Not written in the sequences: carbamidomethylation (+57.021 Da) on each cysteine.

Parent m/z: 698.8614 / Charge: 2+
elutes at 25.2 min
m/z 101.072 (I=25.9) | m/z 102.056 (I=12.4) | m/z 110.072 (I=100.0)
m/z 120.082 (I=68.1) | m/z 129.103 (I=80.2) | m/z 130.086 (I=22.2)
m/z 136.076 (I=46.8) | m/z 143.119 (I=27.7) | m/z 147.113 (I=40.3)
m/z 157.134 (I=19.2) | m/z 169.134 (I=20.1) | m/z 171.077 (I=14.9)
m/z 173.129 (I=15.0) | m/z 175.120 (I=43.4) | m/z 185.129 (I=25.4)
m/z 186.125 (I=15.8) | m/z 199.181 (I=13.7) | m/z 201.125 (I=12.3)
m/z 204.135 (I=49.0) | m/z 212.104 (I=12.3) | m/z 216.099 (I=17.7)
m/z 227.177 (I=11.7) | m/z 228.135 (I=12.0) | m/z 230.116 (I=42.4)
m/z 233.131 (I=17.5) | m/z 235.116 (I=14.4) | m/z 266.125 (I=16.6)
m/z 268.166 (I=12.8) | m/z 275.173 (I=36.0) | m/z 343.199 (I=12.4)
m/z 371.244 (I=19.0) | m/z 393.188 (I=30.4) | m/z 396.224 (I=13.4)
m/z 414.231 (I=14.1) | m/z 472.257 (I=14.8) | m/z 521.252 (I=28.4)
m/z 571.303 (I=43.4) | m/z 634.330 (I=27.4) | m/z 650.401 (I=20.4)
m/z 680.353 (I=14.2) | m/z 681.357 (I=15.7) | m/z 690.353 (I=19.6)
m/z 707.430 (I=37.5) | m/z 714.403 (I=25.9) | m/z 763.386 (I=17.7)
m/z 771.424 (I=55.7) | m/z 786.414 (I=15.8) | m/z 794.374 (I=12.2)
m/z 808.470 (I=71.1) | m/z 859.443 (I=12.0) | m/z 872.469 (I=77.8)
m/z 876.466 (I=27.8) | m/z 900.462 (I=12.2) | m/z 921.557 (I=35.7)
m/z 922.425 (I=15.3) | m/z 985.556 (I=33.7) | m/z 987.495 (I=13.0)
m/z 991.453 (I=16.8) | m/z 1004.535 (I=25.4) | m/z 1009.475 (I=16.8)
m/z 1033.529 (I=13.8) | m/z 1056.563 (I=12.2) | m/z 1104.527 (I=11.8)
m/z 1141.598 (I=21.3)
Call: [Formyl]-GAVHQLCQSLAGK (0.40)
Peak annotations: 147.11: y_1, 204.14: y_2, 275.17: y_3, 763.39: y_7, 876.47: y_8, 1004.54: y_9, 1141.60: y_10, 571.30: y_10++, 393.19: b_4, 521.25: b_5, 634.33: b_6, 794.37: b_7, 922.43: b_8, 1009.48: b_9, 129.10: y_1-H2O, 130.09: y_1-NH3, 186.13: y_2-H2O, 859.44: y_8-NH3, 987.50: y_9-NH3, 991.45: b_9-H2O, 1104.53: b_10-H2O, 228.14: a_3, 690.35: p-NH3++, 101.07: imm(Q), 110.07: imm(H)

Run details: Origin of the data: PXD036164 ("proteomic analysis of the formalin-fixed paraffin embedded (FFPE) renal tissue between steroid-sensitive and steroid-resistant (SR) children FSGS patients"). The analysed material came from Homo sapiens. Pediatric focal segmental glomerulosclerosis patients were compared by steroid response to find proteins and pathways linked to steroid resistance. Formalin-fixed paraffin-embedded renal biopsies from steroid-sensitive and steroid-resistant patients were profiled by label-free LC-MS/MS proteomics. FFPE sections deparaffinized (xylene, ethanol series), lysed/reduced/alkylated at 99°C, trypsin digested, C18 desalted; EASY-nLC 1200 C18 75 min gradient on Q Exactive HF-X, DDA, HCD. Experimental condition: material: kidney biopsy, formalin-fixed paraffin-embedded; clinical group: focal segmental glomerulosclerosis (children). Digested with trypsin. Fragmented using HCD.